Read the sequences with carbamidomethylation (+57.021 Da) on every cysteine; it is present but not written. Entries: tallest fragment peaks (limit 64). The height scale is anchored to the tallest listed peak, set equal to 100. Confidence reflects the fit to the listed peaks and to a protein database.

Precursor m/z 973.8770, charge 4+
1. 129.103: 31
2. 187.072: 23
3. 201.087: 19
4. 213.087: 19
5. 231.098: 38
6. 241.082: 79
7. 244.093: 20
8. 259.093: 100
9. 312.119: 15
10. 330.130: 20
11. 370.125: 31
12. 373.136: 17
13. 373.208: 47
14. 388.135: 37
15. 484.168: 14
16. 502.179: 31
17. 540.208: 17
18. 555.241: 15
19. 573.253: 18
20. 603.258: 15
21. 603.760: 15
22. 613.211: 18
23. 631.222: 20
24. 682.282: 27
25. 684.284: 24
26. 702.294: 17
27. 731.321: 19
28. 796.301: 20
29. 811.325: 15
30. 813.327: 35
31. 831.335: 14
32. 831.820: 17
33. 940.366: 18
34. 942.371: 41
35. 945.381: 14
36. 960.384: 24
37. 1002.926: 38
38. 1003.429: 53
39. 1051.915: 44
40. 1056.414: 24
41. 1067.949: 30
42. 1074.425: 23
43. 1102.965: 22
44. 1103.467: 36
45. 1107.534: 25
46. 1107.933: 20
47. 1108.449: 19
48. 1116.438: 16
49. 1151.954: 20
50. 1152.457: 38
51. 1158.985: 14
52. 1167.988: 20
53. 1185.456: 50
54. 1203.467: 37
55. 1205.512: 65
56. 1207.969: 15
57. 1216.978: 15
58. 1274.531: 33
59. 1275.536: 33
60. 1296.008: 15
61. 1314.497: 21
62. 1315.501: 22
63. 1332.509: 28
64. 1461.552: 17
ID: EEEGKEEEGGEEEEAEGGEEETKS[+79.9663]PPAEEAAS[+79.9663]PEK
Estimated confidence: 95%
Modified residues: phosphorylation on S24 and phosphorylation on S32
Precursor mass error: +0.2 ppm
Bonds covered: 20 of 34
Protein match: Neurofilament heavy polypeptide (NEFH, P12036)
Observed mass: 3891.479 Da
Assigned peaks: 129.10 is y1-H2O+, 187.07 is internal-EG, 201.09 is internal-EA, 231.10 is a2+, 241.08 is b2-H2O+, 244.09 is internal-EGG, 259.09 is b2+, 312.12 is internal-EEA-H2O, 330.13 is internal-EEA, 370.13 is b3-H2O+, 373.14 is internal-EEGG, 373.21 is y3+, 388.14 is b3+, 540.21 is y4+, 555.24 is b5-H2O+, 573.25 is b5+, 603.26 is y11++, 603.76 is y11++ 13C, 682.28 is y6+, 684.28 is b6-H2O+, 702.29 is b6+, 811.33 is y7+, 813.33 is b7-H2O+, 831.34 is b7+, 940.37 is y8+, 942.37 is b8-H2O+, 960.38 is b8+, 1002.93 is y19-H3PO4++, 1003.43 is y19-H3PO4++ 13C, 1051.92 is y19++, 1056.41 is b10-H2O+, 1074.43 is b10+, 1102.97 is y21-H3PO4++, 1103.47 is y21-H3PO4++ 13C, 1107.53 is y11-H3PO4+, 1107.93 is y20-NH3++, 1108.45 is y10+, 1116.44 is y20++, 1151.95 is y21++, 1152.46 is y21++ 13C, 1185.46 is b11-H2O+, 1203.47 is b11+, 1205.51 is y11+, 1207.97 is y22-NH3++, 1274.53 is y12-H3PO4+, 1275.54 is y12-H3PO4+ 13C, 1314.50 is b12-H2O+, 1315.50 is b12-H2O+ 13C, 1332.51 is b12+, 1461.55 is b13+

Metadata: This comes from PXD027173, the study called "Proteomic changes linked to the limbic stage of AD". Sampled organism(s): Homo sapiens. Recorded for this sample: material: brain tissue, CA1 field of hippocampus; clinical group: Alzheimer's disease (Braak stage III-IV); extract: Fe(III)-IMAC phosphopeptide enrichment. Protease used: trypsin. Fragment spectra were generated by HCD and measured on Q Exactive HF.